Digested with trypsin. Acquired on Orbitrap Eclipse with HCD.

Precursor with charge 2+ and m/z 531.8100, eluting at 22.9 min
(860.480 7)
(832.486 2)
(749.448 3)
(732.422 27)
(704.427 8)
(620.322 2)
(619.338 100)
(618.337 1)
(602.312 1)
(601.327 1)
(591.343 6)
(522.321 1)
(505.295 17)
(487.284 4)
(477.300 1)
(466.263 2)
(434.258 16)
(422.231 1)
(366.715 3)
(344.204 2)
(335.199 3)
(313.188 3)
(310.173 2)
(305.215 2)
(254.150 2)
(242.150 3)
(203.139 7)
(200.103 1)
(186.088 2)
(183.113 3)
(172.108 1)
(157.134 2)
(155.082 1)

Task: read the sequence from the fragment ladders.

The precursor appears at m/z 531.8100 with charge 2+; its neutral mass is 1061.605 Da.

b-ion ladder, read starting at the N-terminus, from a single proton (1.007):
b1 434.258: +433.251 = E with the terminal +304.21
b2 505.295: +71.037 = A
b3 619.338: +114.043 = N
b4 732.422: +113.084 = L/I
b5 860.480: +128.058 = Q
Last b -> MH+ - H2O (whole peptide): 184.12 = a gap (could be A + L/I, in either order)

What the steps support is [TMTpro]-EANLQ<184.12>; they leave the rest open. Mass does not tell L from I, so L stands for either.

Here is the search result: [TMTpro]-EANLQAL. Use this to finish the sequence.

- AL: calculated 184.121, observed 184.12
The peptide's calculated mass is 1061.604 Da.

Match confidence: 0.98
Explained peaks: 172.11 (internal QA-CO), 186.09 (internal AN), 200.10 (internal QA), 203.14 (y2), 242.15 (internal LQ), 305.22 (intact tag), 313.19 (y3-H2O), 434.26 (b1), 477.30 (a2), 487.28 (b2-H2O), 505.30 (b2), 591.34 (a3), 601.33 (b3-H2O), 602.31 (b3-NH3), 619.34 (b3), 704.43 (a4), 732.42 (b4), 832.49 (a5), 860.48 (b5)